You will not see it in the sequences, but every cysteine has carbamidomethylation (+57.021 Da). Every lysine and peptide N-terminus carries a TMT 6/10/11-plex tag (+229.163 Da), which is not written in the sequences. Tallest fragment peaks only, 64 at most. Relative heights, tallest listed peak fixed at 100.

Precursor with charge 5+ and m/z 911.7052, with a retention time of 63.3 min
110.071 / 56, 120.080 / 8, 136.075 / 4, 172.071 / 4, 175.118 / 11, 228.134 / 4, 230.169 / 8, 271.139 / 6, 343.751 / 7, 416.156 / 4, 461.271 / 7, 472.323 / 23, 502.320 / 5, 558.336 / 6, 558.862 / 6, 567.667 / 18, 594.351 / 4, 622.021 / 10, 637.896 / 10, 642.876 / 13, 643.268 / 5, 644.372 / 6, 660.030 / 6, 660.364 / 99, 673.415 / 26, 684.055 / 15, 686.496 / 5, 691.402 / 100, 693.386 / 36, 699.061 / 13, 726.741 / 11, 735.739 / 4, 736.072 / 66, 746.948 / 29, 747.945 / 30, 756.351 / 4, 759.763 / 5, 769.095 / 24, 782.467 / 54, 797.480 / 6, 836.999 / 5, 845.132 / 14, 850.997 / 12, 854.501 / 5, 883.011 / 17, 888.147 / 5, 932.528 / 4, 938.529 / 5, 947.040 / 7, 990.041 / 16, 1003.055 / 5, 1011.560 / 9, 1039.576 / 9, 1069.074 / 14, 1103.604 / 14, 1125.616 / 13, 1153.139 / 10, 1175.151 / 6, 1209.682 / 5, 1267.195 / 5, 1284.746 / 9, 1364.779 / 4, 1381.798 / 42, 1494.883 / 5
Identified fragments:
175.118 y1 +R
472.323 y4 +IAI
644.372 y6 +GD
594.351 y9++ +GKE
1284.746 y10 +P
642.876 y10++
1381.798 y11 +P
691.402 y11++
461.271 y11+++
1494.883 y12 +L
747.945 y12++
797.480 y13++ +V
854.501 y14++ +N
883.011 y15++ +G
947.040 y16++ +Q
1011.560 y17++ +E
1069.074 y18++ +D
1125.616 y19++ +I
1175.151 y20++ +V
686.496 b2 +VK
343.751 b2++
502.320 b5++ +PGY
558.862 b6++ +L
637.896 b8++ +GT
673.415 b9++ +A
746.948 b10++ +F
782.467 b11++ +A
850.997 b12++ +H
567.667 b12+++
932.528 b13++ +Y
622.021 b13+++
990.041 b14++ +D
660.364 b14+++
1039.576 b15++ +V
693.386 b15+++
1103.604 b16++ +Q
736.072 b16+++
1153.139 b17++ +V
769.095 b17+++
1209.682 b18++ +I
1267.195 b19++ +D
845.132 b19+++
888.147 b20+++ +E
1364.779 y11-NH3
938.529 y16-NH3++
1003.055 y17-NH3++
172.071 int. GN
228.134 int. VQ
271.139 int. GNV
416.156 int. HYD
110.071 imm(H)
120.080 imm(F)
136.075 imm(Y)
230.169 whole tag
Hits:
- VKPGYLGTAFAHYDVQVIDEQGNVLPPGKEGDIAIR (near certain, 99%)
PTMs: only the fixed ones; Molecular formula: C199[13C]12H332N49[15N]3O59; Precursor mass error: +0.1 ppm; Matched intensity: 93%

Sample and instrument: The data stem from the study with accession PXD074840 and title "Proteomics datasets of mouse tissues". Organism: Mus musculus. Digestion of the proteins employed trypsin. Fragment spectra were generated by HCD and measured on Orbitrap Exploris 240.